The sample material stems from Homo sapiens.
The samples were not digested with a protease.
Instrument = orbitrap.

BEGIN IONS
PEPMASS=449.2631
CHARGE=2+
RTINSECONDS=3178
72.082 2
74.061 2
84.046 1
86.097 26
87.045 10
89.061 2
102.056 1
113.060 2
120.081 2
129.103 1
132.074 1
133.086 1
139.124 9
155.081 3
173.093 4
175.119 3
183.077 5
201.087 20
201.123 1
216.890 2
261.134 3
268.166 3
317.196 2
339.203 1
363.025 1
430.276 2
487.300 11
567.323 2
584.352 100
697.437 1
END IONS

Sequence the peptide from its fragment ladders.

The precursor sits at m/z 449.2631 with charge 2+, so the neutral mass is 896.512 Da.

y ladder (C-terminus first), start = water + proton (19.018):
y1 175.119: +156.101 = R
y3 317.196: +142.077 = a mass that would fit A + A
y4 430.276: +113.080 = L/I
y5 487.300: +57.024 = G
y6 584.352: +97.052 = P
y7 697.437: +113.085 = L/I
Gap from the last y ion to MH+: 200.08 = maybe A + E, or C + P; order not shown

Sequence with mass gaps: [gap 200.08]LPGL[gap 142.077]R. L is written for L/I.

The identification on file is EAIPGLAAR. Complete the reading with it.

200.08: EA, 200.080 by calculation
142.077: AA, 142.074 by calculation
Its calculated mass is 896.508 Da, and the precursor gives 896.512.

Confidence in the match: confident, 99%
Annotation:
84.046: immonium E-H2O
86.097: immonium L/I
102.056: a1
155.081: internal PG
173.093: a2
175.119: y1
183.077: b2-H2O
201.087: b2
268.166: internal IPG
317.196: y3
339.203: internal AIPG
430.276: y4
487.300: y5
567.323: y6-NH3
584.352: y6
697.437: y7